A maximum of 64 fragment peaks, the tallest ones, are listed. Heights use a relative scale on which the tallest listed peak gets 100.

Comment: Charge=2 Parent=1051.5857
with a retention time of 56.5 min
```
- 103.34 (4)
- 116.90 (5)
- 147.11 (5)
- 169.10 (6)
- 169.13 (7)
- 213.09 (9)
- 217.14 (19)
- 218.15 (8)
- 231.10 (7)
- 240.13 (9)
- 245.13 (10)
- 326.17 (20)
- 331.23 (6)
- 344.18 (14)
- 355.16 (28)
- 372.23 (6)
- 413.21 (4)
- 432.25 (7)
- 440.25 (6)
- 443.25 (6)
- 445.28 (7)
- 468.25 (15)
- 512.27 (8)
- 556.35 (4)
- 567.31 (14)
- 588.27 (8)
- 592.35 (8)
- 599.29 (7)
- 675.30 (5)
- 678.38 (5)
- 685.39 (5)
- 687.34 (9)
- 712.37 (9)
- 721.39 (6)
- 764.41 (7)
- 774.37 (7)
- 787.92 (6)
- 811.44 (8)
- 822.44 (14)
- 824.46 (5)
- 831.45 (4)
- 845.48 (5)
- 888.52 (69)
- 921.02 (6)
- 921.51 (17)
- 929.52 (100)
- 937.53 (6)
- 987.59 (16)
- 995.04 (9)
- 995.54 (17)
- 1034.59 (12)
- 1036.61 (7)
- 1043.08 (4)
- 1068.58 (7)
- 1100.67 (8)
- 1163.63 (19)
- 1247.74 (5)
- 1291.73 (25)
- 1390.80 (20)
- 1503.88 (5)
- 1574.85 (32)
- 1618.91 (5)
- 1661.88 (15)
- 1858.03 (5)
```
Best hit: IMPAADIVKEIVTEFNLAK
Reliability: secure
Chemical formula: C96H160N22O28S; Bond coverage: 17 of 18; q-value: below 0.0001; Protein: 2-nitropropane dioxygenase NPD (Celly_0217, F0RGM7); Residues: 289-307; Organism: Cellulophaga lytica
Interpreted peaks:
* 929.52 = y17++
* 355.16 = PAAD internal
* 1291.73 = y11
* 1390.80 = y12
* 217.14 = a2
* 1163.63 = y10
* 921.51 = y8
* 995.54 = y18++ 13C
* 468.25 = PAADI internal
* 567.31 = PAADIV internal
* 822.44 = y7
* 1034.59 = y9
* 245.13 = b2
* 995.04 = y18++
* 712.37 = b7
* 240.13 = PAA internal
* 592.35 = y5
* 218.15 = y2
* 811.44 = b8
* 445.28 = y4
* 599.29 = b6
* 1068.58 = b10
* 331.23 = y3
* 169.10 = PA internal
* 721.39 = y6
* 1618.91 = y14
* 147.11 = y1
* 845.48 = y15++
* 1858.03 = y17
* 1503.88 = y13
Probable co-eluting peptide: ETIVSPDDFLVPLFVVEGK, charge 2, m/z 1052.57; its peaks: b2 231.10, b3 344.18, y4 432.25, b4 443.25, y6 678.38, y8 888.52, y9 987.59, y10 1100.67, y11 1247.74, y14 1574.85, y15 1661.88

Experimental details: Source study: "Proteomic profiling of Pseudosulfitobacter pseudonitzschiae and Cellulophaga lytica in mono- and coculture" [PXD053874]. Organisms in this study: Cellulophaga lytica and Pseudosulfitobacter pseudonitzschiae. Conditions of this sample: material: cells from agar colonies; medium: RMAR agar (1.2% agar). Digest: trypsin. Spectra were acquired by HCD fragmentation; the instrument was Orbitrap Exploris 480.